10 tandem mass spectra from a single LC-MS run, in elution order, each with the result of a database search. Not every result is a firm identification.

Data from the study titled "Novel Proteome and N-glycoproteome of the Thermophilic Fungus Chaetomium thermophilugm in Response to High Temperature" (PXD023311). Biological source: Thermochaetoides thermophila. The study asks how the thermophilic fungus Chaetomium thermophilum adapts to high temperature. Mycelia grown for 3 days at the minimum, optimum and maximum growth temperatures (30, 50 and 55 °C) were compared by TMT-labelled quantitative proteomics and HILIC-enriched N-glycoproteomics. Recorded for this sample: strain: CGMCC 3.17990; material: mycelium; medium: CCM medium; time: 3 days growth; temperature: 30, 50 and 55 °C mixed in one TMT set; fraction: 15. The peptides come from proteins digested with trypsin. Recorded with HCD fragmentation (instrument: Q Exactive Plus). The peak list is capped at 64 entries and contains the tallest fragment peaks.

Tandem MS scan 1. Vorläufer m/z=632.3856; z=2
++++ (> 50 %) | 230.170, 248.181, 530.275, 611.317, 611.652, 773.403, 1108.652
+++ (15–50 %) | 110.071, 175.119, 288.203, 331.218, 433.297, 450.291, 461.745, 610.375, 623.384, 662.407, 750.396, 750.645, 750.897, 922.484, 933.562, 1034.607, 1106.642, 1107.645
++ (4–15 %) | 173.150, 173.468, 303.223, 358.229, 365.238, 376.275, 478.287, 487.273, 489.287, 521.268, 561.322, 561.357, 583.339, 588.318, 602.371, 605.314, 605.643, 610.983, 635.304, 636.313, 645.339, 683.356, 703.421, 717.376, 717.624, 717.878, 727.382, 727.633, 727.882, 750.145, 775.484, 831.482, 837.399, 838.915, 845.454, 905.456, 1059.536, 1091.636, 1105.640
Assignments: [(376.275, "y1 +K(+229.16)"), (433.297, "y2 +G"), (561.357, "y3 +Q"), (662.407, "y4 +T"), (775.484, "y5 +L"), (933.562, "y7 +GT"), (331.218, "b1 +(+229.16)-T"), (489.287, "b3 +GT"), (602.371, "b4 +L"), (703.421, "b5 +T"), (831.482, "b6 +Q"), (303.223, "a1"), (623.384, "parent-H2O^2"), (230.170, "intact tag")]
Suggested sequence: (+229.16)-TGTLTQGK(+229.16) (fairly confident, 90%)

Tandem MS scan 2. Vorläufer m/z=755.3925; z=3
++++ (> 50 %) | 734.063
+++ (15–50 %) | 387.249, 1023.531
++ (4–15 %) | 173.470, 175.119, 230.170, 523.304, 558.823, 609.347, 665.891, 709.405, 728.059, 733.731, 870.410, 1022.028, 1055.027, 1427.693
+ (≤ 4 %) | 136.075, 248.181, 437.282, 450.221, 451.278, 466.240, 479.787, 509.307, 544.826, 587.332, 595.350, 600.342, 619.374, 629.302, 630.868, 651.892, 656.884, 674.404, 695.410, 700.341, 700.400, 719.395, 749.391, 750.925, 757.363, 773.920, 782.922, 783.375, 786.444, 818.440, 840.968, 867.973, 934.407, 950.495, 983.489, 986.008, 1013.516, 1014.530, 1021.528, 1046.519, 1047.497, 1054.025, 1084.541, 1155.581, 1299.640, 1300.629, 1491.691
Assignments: [(175.119, "y1 +R"), (466.240, "y4 +AGY"), (629.302, "y5 +Y"), (700.341, "y6 +A"), (934.407, "y8 +SM(+15.99)"), (1047.497, "y9 +L"), (1491.691, "y15"), (387.249, "b3^2 +(+229.16)-AK(+229.16)D"), (451.278, "b5^2 +GA"), (479.787, "b6^2 +G"), (523.304, "b7^2 +S"), (558.823, "b8^2 +A"), (609.347, "b9^2 +T"), (665.891, "b10^2 +L"), (709.405, "b11^2 +S"), (782.922, "b12^2 +M(+15.99)"), (818.440, "b13^2 +A"), (783.375, "y7-CH4SO"), (870.410, "y8-CH4SO"), (983.489, "y9-CH4SO"), (1084.541, "y10-CH4SO"), (1155.581, "y11-CH4SO"), (1427.693, "y15-CH4SO"), (600.342, "b9-H2O^2"), (656.884, "b10-H2O^2"), (700.400, "b11-H2O^2"), (773.920, "b12-H2O^2"), (734.063, "parent-CH4SO^3"), (749.391, "parent-H2O^3"), (136.075, "Y immonium"), (230.170, "intact tag")]
Suggested sequence: (+229.16)-AK(+229.16)DGAGSATLSM(+15.99)AYAGYR (confident, 99%)

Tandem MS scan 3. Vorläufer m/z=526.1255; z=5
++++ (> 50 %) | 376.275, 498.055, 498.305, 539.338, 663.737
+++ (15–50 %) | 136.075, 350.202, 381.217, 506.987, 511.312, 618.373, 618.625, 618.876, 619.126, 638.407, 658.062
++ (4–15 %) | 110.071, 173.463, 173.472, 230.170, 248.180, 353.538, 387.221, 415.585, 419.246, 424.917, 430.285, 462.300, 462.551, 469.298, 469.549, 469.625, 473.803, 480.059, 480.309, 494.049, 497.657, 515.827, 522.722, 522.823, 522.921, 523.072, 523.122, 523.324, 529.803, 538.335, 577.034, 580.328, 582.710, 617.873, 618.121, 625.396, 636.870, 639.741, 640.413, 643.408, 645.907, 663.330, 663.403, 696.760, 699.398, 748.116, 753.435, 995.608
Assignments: [(376.275, "y1 +K(+229.16)"), (539.338, "y2 +Y"), (638.407, "y3 +V"), (753.435, "y4 +D"), (643.408, "y12^3"), (699.398, "b4"), (350.202, "b4^2"), (582.710, "b11^3"), (625.396, "b12^3 +Q"), (663.737, "b13^3 +D"), (696.760, "b14^3 +V"), (522.722, "parent-NH3^5"), (136.075, "Y immonium"), (230.170, "intact tag"), (522.921, "parent-NH3^5 isotope"), (523.122, "parent-NH3^5 2nd isotope"), (523.324, "parent-NH3^5 3rd isotope")]
Suggested sequence: (+229.16)-RPTDK(+229.16)PLRLPLQDVYK(+229.16) (fairly confident, 90%)

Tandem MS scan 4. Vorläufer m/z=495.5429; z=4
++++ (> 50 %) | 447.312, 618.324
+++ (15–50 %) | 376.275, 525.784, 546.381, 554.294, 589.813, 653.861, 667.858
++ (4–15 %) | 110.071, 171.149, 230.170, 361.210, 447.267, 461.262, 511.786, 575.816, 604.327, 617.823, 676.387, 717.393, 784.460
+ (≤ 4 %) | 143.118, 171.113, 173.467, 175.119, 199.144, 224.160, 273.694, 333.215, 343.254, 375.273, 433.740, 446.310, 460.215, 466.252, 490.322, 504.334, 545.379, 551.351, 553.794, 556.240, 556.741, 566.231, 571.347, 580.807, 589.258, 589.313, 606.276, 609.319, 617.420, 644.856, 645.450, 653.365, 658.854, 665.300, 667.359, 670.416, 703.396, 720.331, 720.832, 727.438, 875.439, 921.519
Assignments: [(376.275, "y1 +K(+229.16)"), (447.312, "y2 +A"), (224.160, "y2^2"), (546.381, "y3 +V"), (273.694, "y3^2"), (645.450, "y4 +V"), (361.210, "b1 +(+229.16)-M"), (571.347, "b3 +PL"), (670.416, "b4 +V"), (727.438, "b5 +G"), (784.460, "b6 +G"), (921.519, "b7 +H"), (461.262, "b7^2"), (525.784, "b8^2 +E"), (554.294, "b9^2 +G"), (589.813, "b10^2 +A"), (618.324, "b11^2 +G"), (667.858, "b12^2 +V"), (717.393, "b13^2 +V"), (580.807, "b10-H2O^2"), (609.319, "b11-H2O^2"), (658.854, "b12-H2O^2"), (333.215, "a1"), (143.118, "VA-CO internal"), (171.113, "VA internal"), (171.149, "VV-CO internal"), (199.144, "VV internal"), (110.071, "H immonium"), (230.170, "intact tag")]
Suggested sequence: (+229.16)-MPLVGGHEGAGVVVAK(+229.16) (confident, 99%)

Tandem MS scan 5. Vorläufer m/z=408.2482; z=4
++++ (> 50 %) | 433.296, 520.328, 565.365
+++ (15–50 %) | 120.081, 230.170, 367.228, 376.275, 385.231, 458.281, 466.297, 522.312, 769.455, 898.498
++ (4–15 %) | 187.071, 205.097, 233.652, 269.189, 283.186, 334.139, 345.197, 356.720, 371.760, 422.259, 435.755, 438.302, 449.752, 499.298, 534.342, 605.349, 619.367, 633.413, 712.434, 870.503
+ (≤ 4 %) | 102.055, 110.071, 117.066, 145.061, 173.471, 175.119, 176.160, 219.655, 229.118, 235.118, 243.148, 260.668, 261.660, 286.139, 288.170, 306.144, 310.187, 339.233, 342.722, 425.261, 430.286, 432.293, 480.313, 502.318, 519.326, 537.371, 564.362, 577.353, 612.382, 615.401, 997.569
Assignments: [(376.275, "y1 +K(+229.16)"), (433.296, "y2 +G"), (520.328, "y3 +S"), (260.668, "y3^2"), (633.413, "y4 +I"), (367.228, "b1 +(+229.16)-H"), (466.297, "b2 +V"), (233.652, "b2^2"), (565.365, "b3 +V"), (283.186, "b3^2"), (712.434, "b4 +F"), (356.720, "b4^2"), (769.455, "b5 +G"), (385.231, "b5^2"), (898.498, "b6 +E"), (449.752, "b6^2"), (997.569, "b7 +V"), (502.318, "y3-H2O"), (615.401, "y4-H2O"), (422.259, "y6-H2O^2"), (339.233, "a1"), (438.302, "a2"), (537.371, "a3"), (870.503, "a6"), (117.066, "SG-CO internal"), (145.061, "SG internal"), (187.071, "GE internal"), (205.097, "FG internal"), (229.118, "EV internal"), (286.139, "GEV internal"), (334.139, "FGE internal"), (102.055, "E immonium"), (110.071, "H immonium"), (120.081, "F immonium"), (230.170, "intact tag")]
Suggested sequence: (+229.16)-HVVFGEVISGK(+229.16) (confident, 99%)

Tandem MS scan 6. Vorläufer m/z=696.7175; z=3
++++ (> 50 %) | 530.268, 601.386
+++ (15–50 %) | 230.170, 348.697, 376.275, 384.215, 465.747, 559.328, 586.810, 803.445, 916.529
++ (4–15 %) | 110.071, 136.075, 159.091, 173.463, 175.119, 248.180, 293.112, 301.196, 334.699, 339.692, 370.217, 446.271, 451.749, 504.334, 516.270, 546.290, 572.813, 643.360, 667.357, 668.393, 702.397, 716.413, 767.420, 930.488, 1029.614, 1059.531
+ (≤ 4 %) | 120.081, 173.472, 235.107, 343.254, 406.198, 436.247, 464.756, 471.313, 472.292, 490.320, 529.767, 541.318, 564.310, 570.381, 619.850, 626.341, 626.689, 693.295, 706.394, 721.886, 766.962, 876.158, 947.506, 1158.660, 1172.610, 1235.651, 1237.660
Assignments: [(376.275, "y1 +K(+229.16)"), (504.334, "y2 +Q"), (601.386, "y3 +P"), (301.196, "y3^2"), (716.413, "y4 +D"), (803.445, "y5 +S"), (916.529, "y6 +L"), (1029.614, "y7 +I"), (1158.660, "y8 +E"), (472.292, "b2 +(+229.16)-EL"), (559.328, "b3 +S"), (348.697, "b4^2 +H"), (767.420, "b5 +A"), (384.215, "b5^2"), (930.488, "b6 +Y"), (465.747, "b6^2"), (1059.531, "b7 +E"), (530.268, "b7^2"), (1172.610, "b8 +I"), (586.810, "b8^2"), (541.318, "b3-H2O"), (339.692, "b4-H2O^2"), (235.107, "AY internal"), (293.112, "YE internal"), (406.198, "YEI internal"), (110.071, "H immonium"), (136.075, "Y immonium"), (230.170, "intact tag")]
Suggested sequence: (+229.16)-ELSHAYEILSDPQK(+229.16) (fairly confident, 95%)

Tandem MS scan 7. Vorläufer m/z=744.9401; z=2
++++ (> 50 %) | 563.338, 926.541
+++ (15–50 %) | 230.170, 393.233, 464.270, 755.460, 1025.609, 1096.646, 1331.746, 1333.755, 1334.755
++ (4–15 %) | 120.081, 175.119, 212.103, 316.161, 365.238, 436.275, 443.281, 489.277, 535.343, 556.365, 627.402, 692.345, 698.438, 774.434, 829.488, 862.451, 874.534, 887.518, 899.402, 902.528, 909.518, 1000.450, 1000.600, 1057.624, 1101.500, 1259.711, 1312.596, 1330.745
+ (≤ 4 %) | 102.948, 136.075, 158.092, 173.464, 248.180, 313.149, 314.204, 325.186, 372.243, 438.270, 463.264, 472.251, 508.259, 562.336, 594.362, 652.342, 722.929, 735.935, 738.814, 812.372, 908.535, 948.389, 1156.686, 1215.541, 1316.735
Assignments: [(175.119, "y1 +R"), (489.277, "y5"), (829.488, "y9"), (926.541, "y10 +P"), (1025.609, "y11 +V"), (1096.646, "y12 +A"), (393.233, "b1 +(+229.16)-Y"), (464.270, "b2 +A"), (563.338, "b3 +V"), (774.434, "b6 +PGG"), (887.518, "b7 +L"), (1000.600, "b8 +I"), (1057.624, "b9 +G"), (1156.686, "b10 +V"), (158.092, "y1-NH3"), (316.161, "y3-NH3"), (472.251, "y5-NH3"), (908.535, "y10-H2O"), (909.518, "y10-NH3"), (365.238, "a1"), (436.275, "a2"), (535.343, "a3"), (735.935, "parent-H2O^2"), (212.103, "PGG internal"), (325.186, "AVPG internal"), (438.270, "PGGLI internal"), (136.075, "Y immonium"), (230.170, "intact tag")]
Suggested sequence: (+229.16)-YAVPGGLIGVGTR (confident, 99%)

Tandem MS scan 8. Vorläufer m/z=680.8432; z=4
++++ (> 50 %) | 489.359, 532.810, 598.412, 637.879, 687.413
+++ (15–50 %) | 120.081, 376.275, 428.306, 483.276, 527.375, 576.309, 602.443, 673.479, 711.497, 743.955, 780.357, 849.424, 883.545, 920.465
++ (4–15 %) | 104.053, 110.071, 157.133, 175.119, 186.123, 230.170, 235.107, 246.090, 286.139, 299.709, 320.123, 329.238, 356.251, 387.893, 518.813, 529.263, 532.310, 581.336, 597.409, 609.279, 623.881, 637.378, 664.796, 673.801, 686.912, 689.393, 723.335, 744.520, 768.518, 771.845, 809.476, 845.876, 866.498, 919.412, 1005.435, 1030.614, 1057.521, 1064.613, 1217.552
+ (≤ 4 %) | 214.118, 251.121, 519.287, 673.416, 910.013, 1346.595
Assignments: [(175.119, "y1 +R"), (519.287, "y5"), (576.309, "y6 +G"), (689.393, "y7 +I"), (849.424, "y8 +C(+57.02)"), (920.465, "y9 +A"), (1057.521, "y10 +H"), (529.263, "y10^2"), (1217.552, "y11 +C(+57.02)"), (609.279, "y11^2"), (1346.595, "y12 +E"), (673.801, "y12^2"), (723.335, "y13^2 +V"), (780.357, "y14^2 +N"), (845.876, "y15^2 +M"), (919.412, "y16^2 +F"), (1005.435, "y18^2 +GD"), (329.238, "b1 +(+229.16)-V"), (428.306, "b2 +V"), (527.375, "b3 +V"), (598.412, "b4 +A"), (711.497, "b5 +I"), (768.518, "b6 +G"), (883.545, "b7 +D"), (1030.614, "b8 +F"), (664.796, "y12-H2O^2"), (771.845, "y14-NH3^2"), (186.123, "NV-CO internal"), (214.118, "NV internal"), (246.090, "MN internal"), (286.139, "IGD internal"), (320.123, "GDF internal"), (104.053, "M immonium"), (110.071, "H immonium"), (120.081, "F immonium"), (230.170, "intact tag")]
Suggested sequence: (+229.16)-VVVAIGDFMNVEC(+57.02)HAC(+57.02)IGGTSVR (confident, 99%)

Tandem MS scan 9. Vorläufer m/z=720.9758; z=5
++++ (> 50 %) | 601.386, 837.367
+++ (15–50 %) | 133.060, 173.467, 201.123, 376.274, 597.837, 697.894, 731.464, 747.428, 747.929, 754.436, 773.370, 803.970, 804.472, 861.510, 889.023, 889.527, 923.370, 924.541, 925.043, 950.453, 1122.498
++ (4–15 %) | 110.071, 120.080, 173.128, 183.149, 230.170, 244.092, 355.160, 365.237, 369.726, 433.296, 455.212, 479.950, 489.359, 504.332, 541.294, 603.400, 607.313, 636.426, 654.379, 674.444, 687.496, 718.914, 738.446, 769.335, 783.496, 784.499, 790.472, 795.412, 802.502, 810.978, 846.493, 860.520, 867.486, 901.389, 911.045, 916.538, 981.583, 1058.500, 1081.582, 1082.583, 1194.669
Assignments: [(376.274, "y1 +K(+229.16)"), (433.296, "y2 +G"), (504.332, "y3 +A"), (601.386, "y4 +P"), (738.446, "y5 +H"), (369.726, "y5^2"), (867.486, "y6 +E"), (1081.582, "y8 +DV"), (541.294, "y8^2"), (1194.669, "y9 +L"), (597.837, "y9^2"), (654.379, "y10^2 +L"), (697.894, "y11^2 +S"), (754.436, "y12^2 +L"), (810.978, "y13^2 +I"), (861.510, "y14^2 +T"), (607.313, "b3 +(+229.16)-MM(+15.99)V"), (837.367, "b5 +DD"), (950.453, "b6 +I"), (1122.498, "b8 +GD"), (773.370, "b5-CH4SO"), (1058.500, "b8-CH4SO"), (173.128, "VT-CO internal"), (201.123, "VT internal"), (244.092, "DGA internal"), (110.071, "H immonium"), (230.170, "intact tag"), (1082.583, "y8 isotope")]
Suggested sequence: (+229.16)-MM(+15.99)VDDIGDVTVTNDGATILSLLDVEHPAGK(+229.16) (tentative, 50%) / (+229.16)-M(+15.99)MVDDIGDVTVTNDGATILSLLDVEHPAGK(+229.16) (tentative, 45%)
Too few site-determining ions to place the modification firmly.

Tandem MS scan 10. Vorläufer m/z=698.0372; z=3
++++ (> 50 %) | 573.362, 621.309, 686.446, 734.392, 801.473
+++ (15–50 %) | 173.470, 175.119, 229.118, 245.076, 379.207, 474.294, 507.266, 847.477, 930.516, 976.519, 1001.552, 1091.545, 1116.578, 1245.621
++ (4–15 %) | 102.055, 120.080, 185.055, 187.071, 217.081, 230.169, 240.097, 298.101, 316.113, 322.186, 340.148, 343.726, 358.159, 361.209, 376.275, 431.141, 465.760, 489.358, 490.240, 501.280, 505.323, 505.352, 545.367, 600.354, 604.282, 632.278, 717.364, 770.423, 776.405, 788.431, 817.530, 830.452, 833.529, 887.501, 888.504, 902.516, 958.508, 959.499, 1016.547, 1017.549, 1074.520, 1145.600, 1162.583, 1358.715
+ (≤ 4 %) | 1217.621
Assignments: [(175.119, "y1 +R"), (322.186, "y2 +F"), (379.207, "y3 +G"), (507.266, "y4 +Q"), (621.309, "y5 +N"), (734.392, "y6 +L"), (847.477, "y7 +L"), (976.519, "y8 +E"), (1091.545, "y9 +D"), (1162.583, "y10 +A"), (361.209, "b1 +(+229.16)-M"), (474.294, "b2 +L"), (573.362, "b3 +V"), (686.446, "b4 +L"), (801.473, "b5 +D"), (930.516, "b6 +E"), (1001.552, "b7 +A"), (1116.578, "b8 +D"), (1245.621, "b9 +E"), (1358.715, "b10 +L"), (490.240, "y4-NH3"), (604.282, "y5-NH3"), (717.364, "y6-NH3"), (830.452, "y7-NH3"), (958.508, "y8-H2O"), (959.499, "y8-NH3"), (1074.520, "y9-NH3"), (545.367, "a3"), (902.516, "a6"), (1217.621, "a9"), (187.071, "AD internal"), (217.081, "DE-CO internal"), (229.118, "LD internal"), (245.076, "DE internal"), (298.101, "DEA-H2O internal"), (316.113, "DEA internal"), (340.148, "LDE-H2O internal"), (358.159, "LDE internal"), (431.141, "DEAD internal"), (102.055, "E immonium"), (120.080, "F immonium"), (230.169, "intact tag")]
Suggested sequence: (+229.16)-MLVLDEADELLNQGFR (confident, 99%)